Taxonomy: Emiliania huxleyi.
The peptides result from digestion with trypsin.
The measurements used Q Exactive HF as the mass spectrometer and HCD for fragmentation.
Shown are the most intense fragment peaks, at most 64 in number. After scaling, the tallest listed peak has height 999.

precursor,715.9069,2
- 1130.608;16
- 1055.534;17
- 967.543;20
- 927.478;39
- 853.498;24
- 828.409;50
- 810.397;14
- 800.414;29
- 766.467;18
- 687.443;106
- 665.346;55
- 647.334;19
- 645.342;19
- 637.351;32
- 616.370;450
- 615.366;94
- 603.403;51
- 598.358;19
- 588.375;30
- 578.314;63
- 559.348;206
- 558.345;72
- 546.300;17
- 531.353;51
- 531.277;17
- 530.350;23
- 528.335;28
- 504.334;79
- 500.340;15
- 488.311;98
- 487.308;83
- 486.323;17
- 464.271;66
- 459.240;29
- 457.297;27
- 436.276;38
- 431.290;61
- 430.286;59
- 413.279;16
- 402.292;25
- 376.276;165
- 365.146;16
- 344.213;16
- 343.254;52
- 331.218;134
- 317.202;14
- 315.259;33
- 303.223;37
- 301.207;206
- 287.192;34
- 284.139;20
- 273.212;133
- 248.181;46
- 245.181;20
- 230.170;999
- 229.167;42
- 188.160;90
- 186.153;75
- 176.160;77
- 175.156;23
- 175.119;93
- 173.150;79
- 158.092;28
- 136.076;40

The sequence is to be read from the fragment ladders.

Charge 2+ and m/z 715.9069 put the neutral mass of the precursor at 1429.799 Da.

y-ion series, C-terminus onward, starting at 19.018 (water plus a proton):
y1 376.276: +357.258 = K(+229.16)
y2 504.334: +128.058 = Q
y3 603.403: +99.069 = V
y4 766.467: +163.064 = Y
y5 853.498: +87.031 = S
y6 967.543: +114.045 = N
y7 1130.608: +163.065 = Y
Whole peptide (MH+) minus the last y ion: 300.20 = A with the terminal +229.16

The b ladder begins at 1.007 (a proton) and is read from the N-terminus:
b1 301.207: +300.200 = A with the terminal +229.16
b2 464.271: +163.064 = Y
b3 578.314: +114.043 = N
b4 665.346: +87.032 = S
b5 828.409: +163.063 = Y
b6 927.478: +99.069 = V
b7 1055.534: +128.056 = Q
End of the b ladder to MH+ - H2O: 357.26 = K(+229.16)

Peptide matched to the spectrum: [TMT6plex]-AYNSYVQK[TMT6plex], computed mass 1429.797 Da.

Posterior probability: 99%
Fragment annotation: imm Y (136.076), tag ion (230.170), a1 (273.212), b1 (301.207), int YNS (365.146), y1 (376.276), a2 (436.276), b2 (464.271), y2-H2O (486.323), y2-NH3 (487.308), y2 (504.334), b3 (578.314), y3 (603.403), a4 (637.351), b4-H2O (647.334), b4 (665.346), y4 (766.467), a5 (800.414), b5-H2O (810.397), b5 (828.409), y5 (853.498), b6 (927.478), y6 (967.543), b7 (1055.534), y7 (1130.608)